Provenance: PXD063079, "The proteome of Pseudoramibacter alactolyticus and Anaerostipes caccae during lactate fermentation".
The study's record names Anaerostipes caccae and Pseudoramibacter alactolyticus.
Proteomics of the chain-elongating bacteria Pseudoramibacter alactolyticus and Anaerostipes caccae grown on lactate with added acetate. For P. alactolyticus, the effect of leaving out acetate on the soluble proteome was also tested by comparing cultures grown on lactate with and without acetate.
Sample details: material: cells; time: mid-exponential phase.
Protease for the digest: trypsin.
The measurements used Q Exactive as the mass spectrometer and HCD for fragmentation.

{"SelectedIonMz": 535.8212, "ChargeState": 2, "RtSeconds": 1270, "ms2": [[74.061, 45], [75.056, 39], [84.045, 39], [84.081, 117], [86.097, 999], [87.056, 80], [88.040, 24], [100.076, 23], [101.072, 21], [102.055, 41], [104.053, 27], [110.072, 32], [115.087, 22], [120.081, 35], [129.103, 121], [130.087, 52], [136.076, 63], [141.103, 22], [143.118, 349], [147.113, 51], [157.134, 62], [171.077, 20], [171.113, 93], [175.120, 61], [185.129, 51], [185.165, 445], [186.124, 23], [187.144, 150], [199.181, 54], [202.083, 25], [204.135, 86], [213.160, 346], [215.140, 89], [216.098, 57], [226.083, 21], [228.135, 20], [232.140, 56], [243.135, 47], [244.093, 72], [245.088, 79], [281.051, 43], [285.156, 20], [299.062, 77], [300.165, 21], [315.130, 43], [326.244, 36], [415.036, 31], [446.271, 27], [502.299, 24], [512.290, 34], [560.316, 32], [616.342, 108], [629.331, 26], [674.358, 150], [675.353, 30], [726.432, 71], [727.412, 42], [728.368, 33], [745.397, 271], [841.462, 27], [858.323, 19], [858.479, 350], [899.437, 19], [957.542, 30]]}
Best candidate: IVIANNTIGR (near certain, 99%)
PTMs: none; Elemental formula: C46H83N15O14; Precursor error: +3.2 ppm; Protein: Acyl-CoA dehydrogenase, C-terminal domain protein (ANACAC_01346, B0MCQ4); Residues whose order the peaks leave open: T7-I8
What each peak is: 74.061 imm. T, 86.097 imm. L/I, 87.056 imm. N, 143.118 internal IG-CO, 157.134 internal IA-CO, 171.113 internal IG, 175.120 y1, 185.129 internal IA, 185.165 a2, 187.144 internal TI-CO, 213.160 b2, 215.140 internal TI, 216.098 internal NT, 232.140 y2, 326.244 b3, 446.271 y4, 560.316 y5, 674.358 y6, 728.368 y7-NH3, 745.397 y7, 841.462 y8-NH3, 858.479 y8, 957.542 y9